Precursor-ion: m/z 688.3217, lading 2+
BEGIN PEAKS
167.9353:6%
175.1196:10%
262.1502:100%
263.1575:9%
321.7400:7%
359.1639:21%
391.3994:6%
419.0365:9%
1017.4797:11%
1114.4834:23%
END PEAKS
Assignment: RSDHNFELDSR
Certainty: 0.90
Competing matches: none found
Modified residues: none | Chemical formula: C56H86N20O21 | Protein match: Probable tRNA sulfurtransferase (thiI, Q04L36) | Species: Streptococcus pneumoniae | Precursor neutral mass: 1374.629 Da | Stretches of unproven order: R1-D3, H4-D9
Marked peaks: y(1) 175.12, y(2) 262.15, b(3) 359.16, y(8) 1017.48, b(9) 1114.48

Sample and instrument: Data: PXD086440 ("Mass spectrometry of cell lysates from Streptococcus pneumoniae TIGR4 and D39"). The study covers Streptococcus pneumoniae TIGR4 and Streptococcus pneumoniae D39. Sample details: strain: D39; genotype: wild type; material: cell lysate; extract: size-exclusion fractions 4-5, >10 kDa, SDS-PAGE band. Protease used: trypsin. The instrument in this experiment was Q Exactive HF.